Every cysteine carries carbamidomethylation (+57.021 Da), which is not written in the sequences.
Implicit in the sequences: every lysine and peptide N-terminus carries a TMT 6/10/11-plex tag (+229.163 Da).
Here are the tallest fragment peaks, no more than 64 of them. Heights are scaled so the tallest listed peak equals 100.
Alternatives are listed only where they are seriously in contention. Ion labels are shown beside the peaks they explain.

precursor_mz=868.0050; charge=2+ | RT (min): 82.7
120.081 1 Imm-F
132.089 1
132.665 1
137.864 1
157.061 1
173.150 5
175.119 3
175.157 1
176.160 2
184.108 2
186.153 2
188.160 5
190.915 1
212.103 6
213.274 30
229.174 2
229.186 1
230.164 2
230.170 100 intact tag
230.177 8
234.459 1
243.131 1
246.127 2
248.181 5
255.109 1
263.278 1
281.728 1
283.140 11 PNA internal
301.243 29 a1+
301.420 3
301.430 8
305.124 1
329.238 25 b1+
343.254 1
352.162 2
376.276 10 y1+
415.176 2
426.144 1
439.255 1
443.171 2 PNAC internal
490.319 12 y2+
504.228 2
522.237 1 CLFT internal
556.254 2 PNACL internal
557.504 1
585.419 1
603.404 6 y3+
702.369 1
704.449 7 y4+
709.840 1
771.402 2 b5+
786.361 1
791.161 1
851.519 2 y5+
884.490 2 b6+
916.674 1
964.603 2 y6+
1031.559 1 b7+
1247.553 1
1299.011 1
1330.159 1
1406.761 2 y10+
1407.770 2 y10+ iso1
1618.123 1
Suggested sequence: VPNACLFTINK
Posterior probability: 99%
Modifications: only the fixed ones; Chemical formula: C73[13C]8H133N17[15N]2O20S; Monoisotopic mass: 1733.9904 Da; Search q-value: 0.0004; Species: Mus musculus; Neutral mass: 1733.995 Da; Stretches of unproven order: P2-C5

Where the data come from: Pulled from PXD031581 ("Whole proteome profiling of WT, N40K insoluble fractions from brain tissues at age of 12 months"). The sample material stems from Mus musculus. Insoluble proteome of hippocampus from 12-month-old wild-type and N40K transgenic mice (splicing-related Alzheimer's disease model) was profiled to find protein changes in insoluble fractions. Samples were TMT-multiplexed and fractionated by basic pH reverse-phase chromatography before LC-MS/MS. Sample conditions: run type: fraction series; material: hippocampus; time: 12 months of age; extract: RIPA-insoluble fraction (8 M urea, 2% SDS); tmt mix: wild type and N40K transgenic; fraction: 34. Enzyme: trypsin. For these measurements the instrument was Q Exactive HF and fragmentation was done by HCD.